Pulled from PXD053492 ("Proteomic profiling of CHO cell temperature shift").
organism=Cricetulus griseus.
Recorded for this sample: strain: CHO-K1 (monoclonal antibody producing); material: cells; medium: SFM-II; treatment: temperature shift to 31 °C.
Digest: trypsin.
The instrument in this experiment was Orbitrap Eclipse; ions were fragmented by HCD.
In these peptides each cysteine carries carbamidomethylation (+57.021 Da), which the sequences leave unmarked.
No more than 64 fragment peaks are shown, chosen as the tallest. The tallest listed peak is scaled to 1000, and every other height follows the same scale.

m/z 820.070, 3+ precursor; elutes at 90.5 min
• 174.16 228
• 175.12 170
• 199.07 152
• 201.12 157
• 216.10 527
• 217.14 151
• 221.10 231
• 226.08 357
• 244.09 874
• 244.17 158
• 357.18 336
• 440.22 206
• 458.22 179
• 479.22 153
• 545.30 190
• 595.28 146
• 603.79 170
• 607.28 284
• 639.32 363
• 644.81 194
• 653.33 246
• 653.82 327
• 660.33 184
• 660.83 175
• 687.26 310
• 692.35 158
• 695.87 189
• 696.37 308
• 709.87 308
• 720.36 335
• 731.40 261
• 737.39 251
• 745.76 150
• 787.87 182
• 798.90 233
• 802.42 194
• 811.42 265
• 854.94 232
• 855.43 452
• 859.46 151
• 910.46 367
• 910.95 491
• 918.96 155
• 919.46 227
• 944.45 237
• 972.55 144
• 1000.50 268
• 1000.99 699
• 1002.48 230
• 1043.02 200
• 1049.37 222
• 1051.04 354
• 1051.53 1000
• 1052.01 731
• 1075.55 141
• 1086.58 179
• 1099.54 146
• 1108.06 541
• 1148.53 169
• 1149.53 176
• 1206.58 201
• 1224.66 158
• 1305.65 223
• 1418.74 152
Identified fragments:
m/z 175.12: y1+
m/z 216.10: a2+
m/z 226.08: b2-H2O+
m/z 244.09: b2+
m/z 357.18: b3+
m/z 440.22: b4-H2O+
m/z 458.22: b4+
m/z 545.30: y4+
m/z 660.83: y11-H2O++
m/z 731.40: y6+
m/z 854.94: y14++
m/z 859.46: y7+
m/z 910.46: y15-NH3++
m/z 918.96: y15++
m/z 919.46: y15++ iso1
m/z 972.55: y8+
m/z 1000.50: y16++
m/z 1086.58: y9+
Assignment: NELTYQLEQDHNLQSVLQER picked at isotope +1
Confidence in the match: 0.65
Next best: NELTYQLEQ(deam)DHNLQSVLQER - 0.15
The 1 Da shift has two readings: isotope or deamidation.
Neutral mass: 2457.188 Da (M+1 peak)